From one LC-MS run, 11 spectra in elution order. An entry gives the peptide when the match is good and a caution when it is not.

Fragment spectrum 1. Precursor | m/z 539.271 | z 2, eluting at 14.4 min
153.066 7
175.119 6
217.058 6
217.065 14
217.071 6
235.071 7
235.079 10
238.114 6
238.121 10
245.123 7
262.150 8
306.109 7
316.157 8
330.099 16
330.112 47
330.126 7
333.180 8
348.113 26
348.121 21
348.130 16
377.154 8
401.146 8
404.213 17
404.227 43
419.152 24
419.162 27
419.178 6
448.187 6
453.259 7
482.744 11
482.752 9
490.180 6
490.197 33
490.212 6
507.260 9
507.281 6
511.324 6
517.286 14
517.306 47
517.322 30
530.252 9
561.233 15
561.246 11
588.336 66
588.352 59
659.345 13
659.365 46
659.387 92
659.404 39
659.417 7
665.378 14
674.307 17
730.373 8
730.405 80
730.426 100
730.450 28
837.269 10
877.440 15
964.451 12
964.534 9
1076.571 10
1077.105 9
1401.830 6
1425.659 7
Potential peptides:
1. (+42.01)-ASM(+15.99)AAAIAASR (99%)
Assigned peaks: 175.119 = y1, 245.123 = y2-NH3, 262.150 = y2, 306.109 = int(SM(+15.99)A), 316.157 = y3-NH3, 330.112 = b3-H2O, 348.121 = b3, 401.146 = b4-H2O, 404.227 = y4, 419.162 = b4, 482.744 = y10++, 490.197 = b5, 517.306 = y5, 561.233 = b6, 588.352 = y6, 659.387 = y7, 674.307 = b7, 730.426 = y8, 877.440 = y9

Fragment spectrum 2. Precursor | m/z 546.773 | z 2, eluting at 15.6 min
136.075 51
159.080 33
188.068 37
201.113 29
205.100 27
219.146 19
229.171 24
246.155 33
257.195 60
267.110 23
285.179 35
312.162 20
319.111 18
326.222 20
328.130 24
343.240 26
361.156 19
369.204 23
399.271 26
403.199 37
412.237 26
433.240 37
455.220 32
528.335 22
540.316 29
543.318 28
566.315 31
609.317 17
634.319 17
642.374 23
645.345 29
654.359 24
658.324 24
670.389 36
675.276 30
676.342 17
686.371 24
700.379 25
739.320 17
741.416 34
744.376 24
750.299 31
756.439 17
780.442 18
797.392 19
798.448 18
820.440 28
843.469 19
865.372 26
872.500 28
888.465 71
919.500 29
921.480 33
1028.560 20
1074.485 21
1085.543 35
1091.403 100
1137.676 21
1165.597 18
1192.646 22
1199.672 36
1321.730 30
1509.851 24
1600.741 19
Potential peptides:
1. KTLPTEAM(+15.99)W (35%)
Assigned peaks: 205.100 = y1, 343.240 = b3, 670.389 = b6, 741.416 = b7, 888.465 = b8

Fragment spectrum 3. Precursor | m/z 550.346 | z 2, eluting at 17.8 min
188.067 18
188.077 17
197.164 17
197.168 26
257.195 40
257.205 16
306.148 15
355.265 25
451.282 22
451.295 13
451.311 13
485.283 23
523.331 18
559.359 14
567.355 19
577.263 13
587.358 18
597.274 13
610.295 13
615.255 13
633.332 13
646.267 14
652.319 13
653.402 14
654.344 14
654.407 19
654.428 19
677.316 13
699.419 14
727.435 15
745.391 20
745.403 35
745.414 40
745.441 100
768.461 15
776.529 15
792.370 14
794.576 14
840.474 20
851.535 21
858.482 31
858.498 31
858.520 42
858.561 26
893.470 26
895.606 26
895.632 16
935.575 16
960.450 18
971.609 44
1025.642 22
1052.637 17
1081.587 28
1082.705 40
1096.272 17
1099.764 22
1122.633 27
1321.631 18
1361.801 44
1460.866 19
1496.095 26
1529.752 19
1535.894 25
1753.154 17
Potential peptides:
1. KIIPKTLTW (60%)
Assigned peaks: 306.148 = y2, 355.265 = b3, 745.414 = y6, 776.529 = b7-H2O, 858.498 = y7, 895.606 = b8, 971.609 = y8

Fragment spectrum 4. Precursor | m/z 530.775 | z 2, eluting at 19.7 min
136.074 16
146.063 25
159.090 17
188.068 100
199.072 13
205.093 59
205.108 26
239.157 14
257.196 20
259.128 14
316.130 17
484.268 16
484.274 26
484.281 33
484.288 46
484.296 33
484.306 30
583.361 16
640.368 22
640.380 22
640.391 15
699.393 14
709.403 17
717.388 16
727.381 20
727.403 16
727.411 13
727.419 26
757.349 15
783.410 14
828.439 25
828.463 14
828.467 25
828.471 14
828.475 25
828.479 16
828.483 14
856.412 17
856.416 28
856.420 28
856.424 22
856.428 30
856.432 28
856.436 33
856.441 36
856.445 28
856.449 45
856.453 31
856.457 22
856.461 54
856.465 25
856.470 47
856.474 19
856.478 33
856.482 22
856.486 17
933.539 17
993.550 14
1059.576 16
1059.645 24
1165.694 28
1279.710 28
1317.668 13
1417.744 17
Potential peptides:
1. RVIDVGSEW (90%)
Assigned peaks: 159.090 = imm W, 316.130 = y2-H2O, 484.288 = b4, 583.361 = b5, 640.380 = b6, 709.403 = b7-H2O, 727.411 = b7, 828.463 = a8, 856.453 = b8

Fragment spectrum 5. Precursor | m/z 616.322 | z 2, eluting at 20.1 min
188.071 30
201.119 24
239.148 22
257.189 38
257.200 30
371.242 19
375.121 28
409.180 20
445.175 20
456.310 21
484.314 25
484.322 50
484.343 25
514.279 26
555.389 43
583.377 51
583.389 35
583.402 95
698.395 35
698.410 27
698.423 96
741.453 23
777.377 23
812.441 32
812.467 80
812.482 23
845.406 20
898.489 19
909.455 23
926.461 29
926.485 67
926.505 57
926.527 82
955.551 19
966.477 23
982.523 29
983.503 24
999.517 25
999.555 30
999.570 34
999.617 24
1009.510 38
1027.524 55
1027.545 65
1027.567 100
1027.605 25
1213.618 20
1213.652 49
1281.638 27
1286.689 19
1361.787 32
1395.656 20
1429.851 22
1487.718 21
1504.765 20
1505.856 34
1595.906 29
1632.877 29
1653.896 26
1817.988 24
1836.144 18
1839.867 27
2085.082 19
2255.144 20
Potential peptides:
1. RTILVDNNTW (98%)
Assigned peaks: 371.242 = b3, 484.322 = b4, 514.279 = b9++, 583.389 = b5, 698.423 = b6, 812.467 = b7, 926.505 = b8, 999.555 = a9, 1027.545 = b9

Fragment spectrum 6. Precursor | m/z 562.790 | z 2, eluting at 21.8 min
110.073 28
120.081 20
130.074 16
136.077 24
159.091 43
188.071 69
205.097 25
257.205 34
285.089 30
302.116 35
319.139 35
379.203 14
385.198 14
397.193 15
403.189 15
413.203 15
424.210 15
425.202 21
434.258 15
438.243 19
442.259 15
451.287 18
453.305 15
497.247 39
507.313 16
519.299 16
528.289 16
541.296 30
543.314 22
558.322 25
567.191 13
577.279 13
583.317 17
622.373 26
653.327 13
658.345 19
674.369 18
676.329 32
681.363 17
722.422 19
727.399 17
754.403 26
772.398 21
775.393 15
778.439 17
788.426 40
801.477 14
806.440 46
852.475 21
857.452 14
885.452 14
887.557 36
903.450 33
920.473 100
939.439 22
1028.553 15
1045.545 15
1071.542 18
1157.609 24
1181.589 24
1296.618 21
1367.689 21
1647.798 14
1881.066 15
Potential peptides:
1. TTKINTFNW (75%)
Assigned peaks: 120.081 = imm F, 159.091 = imm W, 205.097 = y1, 302.116 = y2-NH3, 319.139 = y2, 541.296 = b5-NH3, 558.322 = b5, 778.439 = a7, 788.426 = b7-H2O, 806.440 = b7, 903.450 = b8-NH3, 920.473 = b8

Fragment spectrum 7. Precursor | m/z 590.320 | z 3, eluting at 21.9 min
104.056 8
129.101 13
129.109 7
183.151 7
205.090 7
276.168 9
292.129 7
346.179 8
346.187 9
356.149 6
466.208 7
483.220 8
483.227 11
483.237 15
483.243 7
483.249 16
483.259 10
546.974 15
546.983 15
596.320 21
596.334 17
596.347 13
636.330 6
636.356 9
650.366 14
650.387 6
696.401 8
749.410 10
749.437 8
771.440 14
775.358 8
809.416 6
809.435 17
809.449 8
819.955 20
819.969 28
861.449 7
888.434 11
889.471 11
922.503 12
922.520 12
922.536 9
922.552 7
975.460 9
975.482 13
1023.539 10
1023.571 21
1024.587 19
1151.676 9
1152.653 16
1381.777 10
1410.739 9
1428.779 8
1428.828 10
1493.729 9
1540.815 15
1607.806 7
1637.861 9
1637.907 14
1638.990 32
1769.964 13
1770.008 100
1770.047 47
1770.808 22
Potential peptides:
1. MPLEFKTLNVLHNRG (90%)
Assigned peaks: 346.187 = y3, 466.208 = y4-NH3, 483.243 = y4, 596.320 = y5, 809.435 = y7, 922.520 = y8, 1023.571 = y9, 1151.676 = y10, 1410.739 = y12-NH3, 1637.907 = y14

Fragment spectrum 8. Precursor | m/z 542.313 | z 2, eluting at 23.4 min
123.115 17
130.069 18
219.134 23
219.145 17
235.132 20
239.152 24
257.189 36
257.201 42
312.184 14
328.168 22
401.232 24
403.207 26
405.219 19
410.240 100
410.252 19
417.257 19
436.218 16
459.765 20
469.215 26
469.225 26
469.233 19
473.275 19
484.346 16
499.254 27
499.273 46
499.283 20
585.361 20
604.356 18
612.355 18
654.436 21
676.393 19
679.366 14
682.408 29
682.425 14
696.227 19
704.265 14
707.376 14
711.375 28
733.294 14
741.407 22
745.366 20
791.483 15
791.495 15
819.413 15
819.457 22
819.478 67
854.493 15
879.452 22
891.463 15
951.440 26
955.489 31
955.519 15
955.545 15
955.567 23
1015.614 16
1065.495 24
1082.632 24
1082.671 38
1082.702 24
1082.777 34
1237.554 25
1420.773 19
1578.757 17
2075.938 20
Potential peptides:
1. KTLELPHVF (99%)
Assigned peaks: 401.232 = b7-H2O++, 410.240 = b7++, 459.765 = b8++, 499.273 = y4, 585.361 = b5, 612.355 = y5, 682.408 = b6, 741.407 = y6, 791.483 = a7, 819.478 = b7, 854.493 = y7, 955.519 = y8

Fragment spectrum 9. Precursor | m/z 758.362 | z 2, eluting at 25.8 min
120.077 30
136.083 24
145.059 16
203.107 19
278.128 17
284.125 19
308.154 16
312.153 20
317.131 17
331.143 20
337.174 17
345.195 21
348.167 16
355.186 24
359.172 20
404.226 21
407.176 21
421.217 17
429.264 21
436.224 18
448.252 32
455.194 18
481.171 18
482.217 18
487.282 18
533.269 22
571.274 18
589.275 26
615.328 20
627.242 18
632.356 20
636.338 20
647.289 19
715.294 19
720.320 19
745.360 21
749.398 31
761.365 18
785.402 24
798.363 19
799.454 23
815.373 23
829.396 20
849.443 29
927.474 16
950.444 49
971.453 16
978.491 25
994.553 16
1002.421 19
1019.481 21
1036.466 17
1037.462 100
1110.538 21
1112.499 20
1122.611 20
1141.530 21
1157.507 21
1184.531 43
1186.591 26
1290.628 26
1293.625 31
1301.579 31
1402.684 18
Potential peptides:
1. IAFFSTNCVEGTAR (85%)
Assigned peaks: 359.172 = y7-H2O++, 404.226 = y4, 533.269 = y5, 950.444 = y9, 1037.462 = y10, 1112.499 = b10, 1184.531 = y11

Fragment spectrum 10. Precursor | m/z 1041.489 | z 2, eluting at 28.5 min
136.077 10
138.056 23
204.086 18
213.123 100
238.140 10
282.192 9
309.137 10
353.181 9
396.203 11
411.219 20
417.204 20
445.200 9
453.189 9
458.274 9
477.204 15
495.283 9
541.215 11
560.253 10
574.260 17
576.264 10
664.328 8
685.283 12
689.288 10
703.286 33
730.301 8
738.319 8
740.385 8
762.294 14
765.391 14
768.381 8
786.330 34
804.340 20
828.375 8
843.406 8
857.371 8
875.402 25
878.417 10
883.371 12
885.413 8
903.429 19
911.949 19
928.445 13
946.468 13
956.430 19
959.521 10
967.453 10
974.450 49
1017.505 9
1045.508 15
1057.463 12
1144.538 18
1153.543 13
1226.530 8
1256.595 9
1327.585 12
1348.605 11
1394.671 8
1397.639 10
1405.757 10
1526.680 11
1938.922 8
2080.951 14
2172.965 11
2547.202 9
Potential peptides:
1. APPSYEETVAVNSYYPTPP (90%)
Assigned peaks: 136.077 = imm Y, 213.123 = y2, 353.181 = b4, 411.219 = y4, 857.371 = b8-H2O, 956.430 = b9-H2O, 974.450 = b9, 1144.538 = b11

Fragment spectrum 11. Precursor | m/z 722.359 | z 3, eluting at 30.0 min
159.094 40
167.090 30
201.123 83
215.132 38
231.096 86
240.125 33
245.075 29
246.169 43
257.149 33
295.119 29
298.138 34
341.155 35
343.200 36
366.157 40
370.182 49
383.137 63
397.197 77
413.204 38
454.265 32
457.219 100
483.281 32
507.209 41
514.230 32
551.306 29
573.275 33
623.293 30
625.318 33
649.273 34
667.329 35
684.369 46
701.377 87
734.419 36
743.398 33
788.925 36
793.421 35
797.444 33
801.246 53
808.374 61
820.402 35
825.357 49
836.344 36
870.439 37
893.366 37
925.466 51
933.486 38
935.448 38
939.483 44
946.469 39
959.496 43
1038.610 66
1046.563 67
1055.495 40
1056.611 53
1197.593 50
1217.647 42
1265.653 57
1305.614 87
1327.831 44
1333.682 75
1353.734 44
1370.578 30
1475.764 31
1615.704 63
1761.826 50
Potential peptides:
1. MPAPQPPLNCPPGLEYLSQI (40%)
Assigned peaks: 397.197 = b4, 946.469 = b9

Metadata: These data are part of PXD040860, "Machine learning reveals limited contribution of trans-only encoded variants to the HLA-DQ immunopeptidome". This one is from Homo sapiens. These are peptides measured without any protease digest. The peptides were measured on TripleTOF 5600.